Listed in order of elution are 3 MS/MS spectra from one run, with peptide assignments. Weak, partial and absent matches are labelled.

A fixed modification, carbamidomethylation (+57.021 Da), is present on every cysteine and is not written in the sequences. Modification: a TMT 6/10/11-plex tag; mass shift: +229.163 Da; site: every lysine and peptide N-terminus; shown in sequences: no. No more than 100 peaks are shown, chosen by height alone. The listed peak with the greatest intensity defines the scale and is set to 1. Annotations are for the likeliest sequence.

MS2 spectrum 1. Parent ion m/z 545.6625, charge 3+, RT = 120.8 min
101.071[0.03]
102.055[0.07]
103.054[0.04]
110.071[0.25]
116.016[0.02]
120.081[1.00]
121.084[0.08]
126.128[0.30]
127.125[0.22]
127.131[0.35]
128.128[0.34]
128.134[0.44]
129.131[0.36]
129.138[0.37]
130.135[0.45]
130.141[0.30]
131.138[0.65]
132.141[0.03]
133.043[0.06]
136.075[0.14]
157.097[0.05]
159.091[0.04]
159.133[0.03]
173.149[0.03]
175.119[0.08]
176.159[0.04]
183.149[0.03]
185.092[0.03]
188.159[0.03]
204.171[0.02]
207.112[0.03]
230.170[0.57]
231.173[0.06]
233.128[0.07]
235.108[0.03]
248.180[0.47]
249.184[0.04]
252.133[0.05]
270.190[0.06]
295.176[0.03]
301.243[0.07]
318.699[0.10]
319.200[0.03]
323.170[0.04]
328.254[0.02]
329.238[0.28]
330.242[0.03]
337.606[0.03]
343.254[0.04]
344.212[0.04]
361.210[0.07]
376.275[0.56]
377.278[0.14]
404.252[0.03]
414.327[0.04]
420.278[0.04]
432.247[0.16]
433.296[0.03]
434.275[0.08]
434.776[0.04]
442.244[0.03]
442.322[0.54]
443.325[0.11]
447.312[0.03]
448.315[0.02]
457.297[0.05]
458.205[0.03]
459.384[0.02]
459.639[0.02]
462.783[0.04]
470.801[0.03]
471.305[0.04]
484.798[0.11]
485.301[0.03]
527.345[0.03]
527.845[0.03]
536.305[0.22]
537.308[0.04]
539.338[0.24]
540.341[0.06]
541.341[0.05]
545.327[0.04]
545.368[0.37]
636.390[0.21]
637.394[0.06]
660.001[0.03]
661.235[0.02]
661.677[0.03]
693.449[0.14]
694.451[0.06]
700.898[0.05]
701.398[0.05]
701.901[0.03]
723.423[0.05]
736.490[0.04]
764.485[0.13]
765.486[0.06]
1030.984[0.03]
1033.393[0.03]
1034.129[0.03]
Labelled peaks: 120.081 imm. F, 131.138 reporter ion, 230.170 cleaved tag, 376.275 y1, 442.322 b2, 130.135 reporter ion, 128.134 reporter ion, 129.138 reporter ion, 129.131 reporter ion, 127.131 reporter ion, 128.128 reporter ion, 130.141 reporter ion, 126.128 reporter ion, 329.238 b1, 539.338 y2, 127.125 reporter ion, 636.390 y3, 377.278 y1 13C, 693.449 b5, 136.075 imm. Y, 764.485 b6, 443.325 b2 13C, 318.699 y3^2+, 121.084 imm. F 13C, 301.243 a1, 637.394 y3 13C, 231.173 cleaved tag 13C, 540.341 y2 13C, 694.451 b5 13C, 765.486 b6 13C, 157.097 int(SP-28), 252.133 int(PPG), 723.423 y4, 323.170 int(PPGA), 545.327 precursor^3+, 414.327 a2, 736.490 a6, 207.112 int(FS-28), 235.108 int(FS), 319.200 y3^2+ 13C, 330.242 b1 13C, 185.092 int(SP), 132.141 reporter ion 13C
Candidate: VIPPGAFSPYK with an M+1 precursor
Probability correct: 0.99
Close rivals: n/a
Intensity explained: 72%
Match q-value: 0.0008
Protein's organism: Mus musculus

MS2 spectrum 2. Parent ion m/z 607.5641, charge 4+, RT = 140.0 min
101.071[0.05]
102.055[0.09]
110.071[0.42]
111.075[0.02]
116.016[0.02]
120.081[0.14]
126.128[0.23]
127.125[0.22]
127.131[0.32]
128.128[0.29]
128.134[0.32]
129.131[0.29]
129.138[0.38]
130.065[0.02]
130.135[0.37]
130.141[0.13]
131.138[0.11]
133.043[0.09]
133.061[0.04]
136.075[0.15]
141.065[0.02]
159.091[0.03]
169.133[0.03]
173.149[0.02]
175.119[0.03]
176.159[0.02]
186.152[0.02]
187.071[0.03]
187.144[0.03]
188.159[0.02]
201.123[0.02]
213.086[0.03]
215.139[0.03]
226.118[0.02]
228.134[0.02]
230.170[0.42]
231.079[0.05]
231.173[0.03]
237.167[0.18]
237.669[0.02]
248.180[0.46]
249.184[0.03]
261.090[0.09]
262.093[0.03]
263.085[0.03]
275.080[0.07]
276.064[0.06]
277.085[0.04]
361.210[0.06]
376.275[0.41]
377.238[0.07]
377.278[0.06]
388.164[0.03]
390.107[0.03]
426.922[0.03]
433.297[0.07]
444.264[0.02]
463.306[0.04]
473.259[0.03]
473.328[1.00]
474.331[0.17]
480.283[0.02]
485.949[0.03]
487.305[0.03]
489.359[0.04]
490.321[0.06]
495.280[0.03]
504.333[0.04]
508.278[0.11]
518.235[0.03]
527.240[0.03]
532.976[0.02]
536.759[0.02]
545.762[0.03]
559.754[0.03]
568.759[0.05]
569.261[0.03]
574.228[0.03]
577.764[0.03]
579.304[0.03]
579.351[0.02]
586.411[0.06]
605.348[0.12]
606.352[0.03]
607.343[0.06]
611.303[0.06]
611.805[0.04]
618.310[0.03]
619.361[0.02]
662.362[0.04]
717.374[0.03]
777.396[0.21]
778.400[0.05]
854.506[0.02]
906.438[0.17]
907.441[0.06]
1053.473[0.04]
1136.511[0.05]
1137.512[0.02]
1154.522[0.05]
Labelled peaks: 473.328 y2, 230.170 cleaved tag, 376.275 y1, 129.138 reporter ion, 130.135 reporter ion, 127.131 reporter ion, 128.134 reporter ion, 128.128 reporter ion, 129.131 reporter ion, 126.128 reporter ion, 127.125 reporter ion, 777.396 b5, 237.167 y2^2+, 906.438 b6, 474.331 y2 13C, 120.081 imm. F, 130.141 reporter ion, 605.348 b3, 131.138 reporter ion, 102.055 imm. E, 133.043 imm. C(cam), 275.080 int(CN), 377.238 b1, 377.278 y1 13C, 490.321 b2, 907.441 b6 13C, 276.064 int(DC), 586.411 y3, 778.400 b5 13C, 1154.522 b8, 1136.511 b8-18, 1053.473 b7, 277.085 int(EM[+15.9949]), 231.173 cleaved tag 13C, 187.071 int(AD), 390.107 int(DCN), 187.144 int(TL-28), 215.139 int(TL), 606.352 b3 13C, 388.164 int(CNL), 1137.512 b8-18 13C, 237.669 y2^2+ 13C, 228.134 int(NL)
Candidate: FLDGDEM[+15.9949]TLADCNLLPK with an M+1 precursor
Probability correct: 0.98
Close rivals: n/a
Intensity explained: 70%
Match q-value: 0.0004
Protein's organism: Mus musculus

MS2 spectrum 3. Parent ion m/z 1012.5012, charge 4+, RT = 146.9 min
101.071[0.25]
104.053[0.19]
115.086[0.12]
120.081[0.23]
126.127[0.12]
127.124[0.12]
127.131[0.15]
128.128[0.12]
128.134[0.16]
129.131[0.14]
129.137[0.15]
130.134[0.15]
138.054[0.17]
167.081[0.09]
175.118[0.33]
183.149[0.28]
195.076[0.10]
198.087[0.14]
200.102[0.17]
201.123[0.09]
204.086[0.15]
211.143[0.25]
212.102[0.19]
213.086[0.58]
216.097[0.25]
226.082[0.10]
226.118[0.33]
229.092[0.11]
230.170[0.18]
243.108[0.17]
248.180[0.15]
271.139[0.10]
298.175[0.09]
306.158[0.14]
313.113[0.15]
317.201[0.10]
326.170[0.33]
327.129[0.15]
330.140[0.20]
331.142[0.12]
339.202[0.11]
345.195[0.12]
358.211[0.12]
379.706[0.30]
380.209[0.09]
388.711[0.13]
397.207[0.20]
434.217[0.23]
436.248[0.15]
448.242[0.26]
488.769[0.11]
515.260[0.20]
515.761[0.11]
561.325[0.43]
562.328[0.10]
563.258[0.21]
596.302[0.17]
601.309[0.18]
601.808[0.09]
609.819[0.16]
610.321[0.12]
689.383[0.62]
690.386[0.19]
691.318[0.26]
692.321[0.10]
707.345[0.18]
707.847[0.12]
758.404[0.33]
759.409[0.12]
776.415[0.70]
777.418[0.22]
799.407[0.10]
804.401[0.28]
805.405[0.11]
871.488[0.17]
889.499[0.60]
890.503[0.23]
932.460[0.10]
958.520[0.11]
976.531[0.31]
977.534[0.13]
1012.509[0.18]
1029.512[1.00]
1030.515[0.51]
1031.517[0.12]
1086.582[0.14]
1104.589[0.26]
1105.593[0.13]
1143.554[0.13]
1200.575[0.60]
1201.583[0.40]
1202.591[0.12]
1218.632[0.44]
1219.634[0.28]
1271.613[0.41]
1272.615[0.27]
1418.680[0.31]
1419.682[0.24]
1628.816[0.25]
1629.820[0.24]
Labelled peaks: 1029.512 y8, 776.415 b5, 689.383 b4, 889.499 b6, 1200.575 y10, 213.086 int(PD), 1030.515 y8 13C, 1218.632 b9, 561.325 b3, 1271.613 y11, 1201.583 y10 13C, 175.118 y1, 758.404 b5-18, 226.118 int(PQ), 326.170 int(PDL), 976.531 b7, 1418.680 y12, 183.149 int(PL-28), 804.401 y6, 1219.634 b9 13C, 1272.615 y11 13C, 691.318 y5, 448.242 b2, 1104.589 b8, 211.143 int(PL), 216.097 int(QS), 1628.816 y14, 101.071 imm. Q, 1629.820 y14 13C, 1419.682 y12 13C, 890.503 b6 13C, 120.081 imm. F, 434.217 y3, 777.418 b5 13C, 563.258 y4, 515.260 y8^2+, 397.207 int(PDLA), 330.140 int(SQN), 104.053 imm. M, 690.386 b4 13C, 212.102 int(NP), 230.170 cleaved tag, 200.102 int(AQ), 596.302 int(PQLQE), 243.108 int(QN), 871.488 b6-18, 128.134 reporter ion, 129.137 reporter ion, 130.134 reporter ion, 127.131 reporter ion, 327.129 int(NPD), 198.087 int(QS-18), 129.131 reporter ion, 1086.582 b8-18, 306.158 y2, 1105.593 b8 13C, 1143.554 y9, 977.534 b7 13C, 331.142 int(AQM), 1202.591 y10 13C2, 126.127 reporter ion, 128.128 reporter ion, 759.409 b5-18 13C, 127.124 reporter ion, 358.211 int(PLF), 1031.517 y8 13C2, 958.520 b7-18, 515.761 y8^2+ 13C, 805.405 y6 13C, 229.092 int(NN), 339.202 int(PQL), 317.201 b1, 271.139 int(AAQ), 932.460 y7, 562.328 b3 13C, 692.321 y5 13C, 201.123 int(SL)
Candidate: SMLQSLSQNPDLAAQMMLNNPLFAGNPQLQEQMR with an M+2 precursor
Probability correct: 0.40
Close rivals: SMLQSLSQNPDLAAQMMLNN[+0.9840]PLFAGNPQLQEQMR with an M+1 precursor (prob. 0.30); SMLQSLSQNPDLAAQMMLN[+0.9840]NPLFAGNPQLQEQMR with an M+1 precursor (prob. 0.20); SMLQSLSQNPDLAAQ[+0.9840]MMLNNPLFAGNPQLQEQMR with an M+1 precursor (prob. 0.05)
Protein's organism: Mus musculus

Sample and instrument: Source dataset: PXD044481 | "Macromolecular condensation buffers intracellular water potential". Origin (species): Mus musculus. Sample conditions: material: primary lung fibroblasts; tmt channels: control, hypoosmotic, hyperosmotic, low temperature, high temperature (duplicates) mixed in one run. Proteolytic enzyme: trypsin. Instrument: Q Exactive (fragmentation by HCD).